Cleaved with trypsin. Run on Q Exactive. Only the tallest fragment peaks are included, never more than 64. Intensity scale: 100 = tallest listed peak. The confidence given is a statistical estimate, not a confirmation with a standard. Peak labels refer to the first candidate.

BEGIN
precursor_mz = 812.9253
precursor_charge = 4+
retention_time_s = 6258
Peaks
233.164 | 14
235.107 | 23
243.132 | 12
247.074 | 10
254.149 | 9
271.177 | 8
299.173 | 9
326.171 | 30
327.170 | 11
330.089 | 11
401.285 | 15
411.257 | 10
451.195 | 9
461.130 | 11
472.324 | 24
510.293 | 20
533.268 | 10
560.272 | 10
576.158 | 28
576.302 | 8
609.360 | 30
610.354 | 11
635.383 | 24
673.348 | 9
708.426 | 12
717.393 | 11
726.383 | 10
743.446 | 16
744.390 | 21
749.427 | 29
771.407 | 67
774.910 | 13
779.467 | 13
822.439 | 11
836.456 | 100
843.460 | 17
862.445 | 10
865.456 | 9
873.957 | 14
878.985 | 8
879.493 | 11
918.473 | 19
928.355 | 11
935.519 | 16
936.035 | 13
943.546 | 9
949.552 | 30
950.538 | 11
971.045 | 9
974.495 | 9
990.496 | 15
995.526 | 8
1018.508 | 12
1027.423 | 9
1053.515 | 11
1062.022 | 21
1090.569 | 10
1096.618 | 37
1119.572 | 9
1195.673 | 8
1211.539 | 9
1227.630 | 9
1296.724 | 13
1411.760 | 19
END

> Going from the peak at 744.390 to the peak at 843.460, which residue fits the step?
That is a gap of 99.070, so it matches valine (V) (residue mass 99.068).

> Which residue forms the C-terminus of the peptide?
Arginine [R].

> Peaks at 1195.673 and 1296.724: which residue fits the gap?
That is a gap of 101.051, so it matches threonine (T) (residue mass 101.048).

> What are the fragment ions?
401.29	y3 +LLR
472.32	y4 +A
635.38	y5 +Y
749.43	y6 +N
836.46	y7 +S
949.55	y8 +I
1096.62	y9 +F
1195.67	y10 +V
1296.72	y11 +T
1411.76	y12 +D
774.91	y13 2+ +H
873.96	y15 2+ +PT
1018.51	y18 2+ +SSD
1062.02	y19 2+ +S
235.11	b2 +FS
560.27	b5 +PDL
673.35	b6 +L
744.39	b7 +A
843.46	b8 +V
271.18	y2-NH3
865.46	y15-NH3 2+
1053.52	y19-NH3 2+
726.38	b7-H2O
326.17	int(PDL)
451.20	int(DPTH)
510.29	int(PDLLA)
609.36	int(PDLLAV)

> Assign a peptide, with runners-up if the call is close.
{"FSPDLLAVVALSSSDPTHDTVFISNYALLR": "99%"}

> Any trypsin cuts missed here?
No site was missed.

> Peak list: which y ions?
y3, y4, y5, y6, y7, y8, y9, y10, y11, y12, y13, y15, y18 and y19.

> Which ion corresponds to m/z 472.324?
Identity of m/z 472.324: y4 - the last 4 residues (ALLR), charge 1+.

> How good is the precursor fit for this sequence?
That is an error of -1.4 ppm, since the calculated m/z is 812.9264.